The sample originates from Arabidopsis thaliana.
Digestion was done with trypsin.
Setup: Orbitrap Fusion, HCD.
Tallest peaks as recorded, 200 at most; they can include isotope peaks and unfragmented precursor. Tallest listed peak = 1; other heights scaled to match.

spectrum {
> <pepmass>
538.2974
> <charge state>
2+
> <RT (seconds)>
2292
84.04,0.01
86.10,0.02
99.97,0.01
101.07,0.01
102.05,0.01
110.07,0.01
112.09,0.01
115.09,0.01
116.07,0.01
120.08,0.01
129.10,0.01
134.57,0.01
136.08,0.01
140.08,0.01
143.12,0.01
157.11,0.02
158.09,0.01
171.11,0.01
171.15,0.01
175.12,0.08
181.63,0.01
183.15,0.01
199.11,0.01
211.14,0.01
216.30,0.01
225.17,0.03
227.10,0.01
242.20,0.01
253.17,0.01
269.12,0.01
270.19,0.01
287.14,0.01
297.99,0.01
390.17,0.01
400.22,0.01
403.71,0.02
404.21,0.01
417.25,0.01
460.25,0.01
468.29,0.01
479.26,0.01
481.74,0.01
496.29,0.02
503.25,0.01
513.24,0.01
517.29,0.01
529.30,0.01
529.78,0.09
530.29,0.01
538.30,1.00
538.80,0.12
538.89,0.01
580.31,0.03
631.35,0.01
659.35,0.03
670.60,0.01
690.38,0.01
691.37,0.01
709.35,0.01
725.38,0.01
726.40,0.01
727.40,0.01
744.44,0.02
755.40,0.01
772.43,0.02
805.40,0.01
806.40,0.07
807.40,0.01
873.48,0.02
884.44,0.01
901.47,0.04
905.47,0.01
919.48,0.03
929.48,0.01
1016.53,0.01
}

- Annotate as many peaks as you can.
    175.12 y1 +R
  417.25 y3 +LE
  580.31 y4 +Y
  709.35 y5 +E
  806.40 y6 +P
  403.71 y6²⁺
  919.48 y7 +L
  460.25 y7²⁺
  270.19 b2 +RL
  496.29 b4 +PE
  659.35 b5 +Y
  772.43 b6 +L
  901.47 b7 +E
  157.11 y1-H2O
  158.09 y1-NH3
  287.14 y2-NH3
  400.22 y3-NH3
  253.17 b2-NH3
  479.26 b4-NH3
  755.40 b6-NH3
  884.44 b7-NH3
  242.20 a2
  468.29 a4
  631.35 a5
  744.44 a6
  873.48 a7
  529.30 precursor-H2O²⁺
  529.78 precursor-NH3²⁺
  538.30 precursor²⁺
  183.15 int. LP-CO
  199.11 int. PE-CO
  211.14 int. LP
  227.10 int. PE
  503.25 int. LPEY
  84.04 E-H2O immonium
  86.10 L/I immonium
  102.05 E immonium
  112.09 R-NH3 immonium
  136.08 Y immonium
  404.21 y6²⁺ iso1
  530.29 precursor-NH3²⁺ iso1
  538.80 precursor²⁺ iso1
  807.40 y6 iso1

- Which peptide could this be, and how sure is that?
  1) RLPEYLER: very high, 99%

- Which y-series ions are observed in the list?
  y1, y3, y4, y5, y6 and y7.

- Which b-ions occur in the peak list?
  b2, b4, b5, b6 and b7.